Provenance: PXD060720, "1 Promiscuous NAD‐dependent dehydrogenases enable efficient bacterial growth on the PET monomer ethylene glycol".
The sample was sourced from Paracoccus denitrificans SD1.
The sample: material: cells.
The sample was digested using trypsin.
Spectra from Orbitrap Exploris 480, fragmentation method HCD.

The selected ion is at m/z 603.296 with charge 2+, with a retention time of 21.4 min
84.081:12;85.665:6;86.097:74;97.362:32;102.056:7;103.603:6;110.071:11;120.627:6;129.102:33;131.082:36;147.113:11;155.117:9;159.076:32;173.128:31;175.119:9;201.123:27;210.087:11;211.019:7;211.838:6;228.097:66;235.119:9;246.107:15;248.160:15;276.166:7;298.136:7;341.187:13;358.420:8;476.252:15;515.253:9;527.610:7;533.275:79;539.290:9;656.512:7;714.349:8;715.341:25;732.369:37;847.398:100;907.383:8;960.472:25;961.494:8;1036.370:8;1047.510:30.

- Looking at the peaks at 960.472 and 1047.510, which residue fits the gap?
  For a gap of 87.038, the match is serine (S), with residue mass 87.032.

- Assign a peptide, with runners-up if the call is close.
  ASSLDQAGPMTK
Posterior probability: 99%

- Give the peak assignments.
  147.113 [y1]; 248.160 [y2]; 476.252 [y4]; 533.275 [y5]; 732.369 [y7]; 847.398 [y8]; 960.472 [y9]; 1047.510 [y10]; 159.076 [b2]; 246.107 [b3]; 129.102 [y1-H2O]; 715.341 [y7-NH3]; 515.253 [y10-H2O^2]; 228.097 [b3-H2O]; 131.082 [a2]; 173.128 [int SL-CO]; 201.123 [int SL]; 84.081 [imm(K-NH3)]; 86.097 [imm(L/I)]